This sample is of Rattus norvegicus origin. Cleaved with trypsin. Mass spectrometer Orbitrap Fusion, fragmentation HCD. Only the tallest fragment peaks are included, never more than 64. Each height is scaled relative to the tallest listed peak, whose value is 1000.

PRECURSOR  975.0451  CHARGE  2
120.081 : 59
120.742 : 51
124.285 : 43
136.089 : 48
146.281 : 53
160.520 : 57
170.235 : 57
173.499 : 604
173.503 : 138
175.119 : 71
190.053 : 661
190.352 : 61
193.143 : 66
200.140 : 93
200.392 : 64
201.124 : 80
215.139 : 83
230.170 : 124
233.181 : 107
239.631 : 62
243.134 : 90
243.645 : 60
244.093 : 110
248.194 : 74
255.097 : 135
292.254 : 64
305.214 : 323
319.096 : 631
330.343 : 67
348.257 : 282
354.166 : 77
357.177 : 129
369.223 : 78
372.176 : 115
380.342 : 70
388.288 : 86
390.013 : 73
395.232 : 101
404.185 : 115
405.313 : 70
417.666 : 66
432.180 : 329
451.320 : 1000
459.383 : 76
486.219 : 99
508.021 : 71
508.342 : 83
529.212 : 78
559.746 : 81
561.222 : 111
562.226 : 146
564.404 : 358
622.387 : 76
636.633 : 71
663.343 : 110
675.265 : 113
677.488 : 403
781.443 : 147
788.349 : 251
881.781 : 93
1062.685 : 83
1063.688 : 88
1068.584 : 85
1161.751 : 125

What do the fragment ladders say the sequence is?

Precursor: m/z 975.0451; charge: 2+; neutral mass: 1948.076 Da.

Here is the y series, read from the C-terminus and starting from water plus a proton (19.018):
y1 451.320: +432.302 = K(+304.21)
y2 564.404: +113.084 = L/I
y3 677.488: +113.084 = L/I
y? 1062.685: +385.197 = an unread stretch
y? 1161.751: +99.066 = V
What remains between the final y ion and the whole peptide (MH+)? 787.33 = an unread stretch

Start at 1.007 (a proton) and follow the b series from the N-terminus:
b1 190.053: +189.046 = M(+15.99) with the terminal +42.01
b2 319.096: +129.043 = E
b3 432.180: +113.084 = L/I
b4 561.222: +129.042 = E
b5 675.265: +114.043 = N
b6 788.349: +113.084 = L/I

Combined: [Acetyl]-M[Oxidation]ELENLV[gap 385.197]LLK[TMTpro]. These steps give only the mass of each gap. Any L could be I.

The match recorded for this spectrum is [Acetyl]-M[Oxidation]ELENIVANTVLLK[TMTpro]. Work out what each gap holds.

The gap of 385.197 is ANTV, calculated 385.196.
Its calculated mass is 1948.088 Da, and the precursor gives 1948.076.

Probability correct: 90%
Fragment annotation: 451.320: y1 | 564.404: y2 | 677.488: y3 | 1062.685: y7 | 1161.751: y8 | 190.053: b1 | 319.096: b2 | 432.180: b3 | 561.222: b4 | 675.265: b5 | 788.349: b6 | 255.097: b2-CH4SO | 404.185: a3 | 201.124: int TV | 215.139: int EL-CO | 243.134: int EL | 244.093: int EN | 354.166: int ELE-H2O | 357.177: int LEN | 372.176: int ELE | 486.219: int ELEN | 305.214: intact tag | 1063.688: y7 13C